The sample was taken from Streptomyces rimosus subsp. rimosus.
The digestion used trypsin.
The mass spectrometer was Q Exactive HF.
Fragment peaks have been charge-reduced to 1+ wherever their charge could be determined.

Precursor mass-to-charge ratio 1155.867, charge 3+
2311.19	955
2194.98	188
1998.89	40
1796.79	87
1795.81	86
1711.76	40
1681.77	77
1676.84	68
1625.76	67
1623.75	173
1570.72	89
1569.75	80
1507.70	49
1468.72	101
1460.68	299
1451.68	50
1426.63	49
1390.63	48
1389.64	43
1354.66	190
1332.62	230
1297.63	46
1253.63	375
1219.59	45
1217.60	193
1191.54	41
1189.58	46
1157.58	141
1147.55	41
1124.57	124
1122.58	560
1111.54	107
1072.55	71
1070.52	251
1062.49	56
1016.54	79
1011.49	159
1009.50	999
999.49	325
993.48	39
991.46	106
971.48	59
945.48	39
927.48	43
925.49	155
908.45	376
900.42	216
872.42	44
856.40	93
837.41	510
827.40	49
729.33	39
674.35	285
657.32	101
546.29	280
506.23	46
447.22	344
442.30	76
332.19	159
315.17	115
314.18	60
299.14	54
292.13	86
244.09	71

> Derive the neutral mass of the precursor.
3464.579 Da, found by subtracting 1.00728 from the m/z and multiplying the difference by 3.

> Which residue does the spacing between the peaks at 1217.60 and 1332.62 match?
Delta = 115.02; match: aspartate (D) (residue mass 115.03).

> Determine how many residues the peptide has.
Peptide length = 32 residues.

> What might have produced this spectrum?
VSFDGVTGHVAFDQYGDTTNTMITAYQVDQGK
Match probability: 0.99

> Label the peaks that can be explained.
{"y3": 332.19, "y4": 447.22, "y5": 546.29, "y6": 674.35, "y7": 837.41, "y8": 908.45, "y9": 1009.50, "y10": 1122.58, "y11": 1253.63, "y12": 1354.66, "y13": 1468.72, "y14": 1569.75, "b5": 506.23, "b9": 900.42, "b10": 999.49, "b11": 1070.52, "b12": 1217.60, "b13": 1332.62, "b14": 1460.68, "b15": 1623.75, "b17": 1795.81, "y3-H2O": 314.18, "y3-NH3": 315.17, "y6-NH3": 657.32, "y13-NH3": 1451.68, "y15-NH3++": 827.40, "b21-H2O": 2194.98, "a9": 872.42, "int DQ": 244.09, "int QY": 292.13}

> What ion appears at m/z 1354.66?
Ion y12 is the peak at m/z 1354.66: the last 12 residues (TMITAYQVDQGK), charge 1+.

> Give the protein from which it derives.
Leucine-binding protein domain-containing protein (SRIMR7_31145, A0ABY3Z8K0), residues 366 to 397.